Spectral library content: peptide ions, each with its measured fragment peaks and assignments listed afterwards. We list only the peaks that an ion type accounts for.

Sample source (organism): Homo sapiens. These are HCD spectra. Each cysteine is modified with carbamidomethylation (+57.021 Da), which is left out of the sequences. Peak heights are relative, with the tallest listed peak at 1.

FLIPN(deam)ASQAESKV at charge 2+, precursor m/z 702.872
120.081, 0.32 imm(F)
198.124, 0.02 internal SK-H2O
213.087, 0.06 internal PN(deam)
216.098, 0.03 internal SQ
216.134, 0.12 internal SK
233.165, 1.00 a2
246.181, 0.05 y2
261.160, 0.74 b2
284.124, 0.09 internal PN(deam)A
287.135, 0.04 internal ASQ
333.213, 0.07 y3
371.156, 0.04 internal PN(deam)AS
416.178, 0.04 internal SQAE
462.256, 0.03 y4
499.215, 0.05 internal PN(deam)ASQ
533.294, 0.05 y5
570.252, 0.08 internal PN(deam)ASQA
748.385, 0.07 y7
819.422, 0.11 y8
934.450, 0.13 y9
1013.491, 0.04 y10-H2O
1031.502, 0.30 y10
Chance of being right: 99%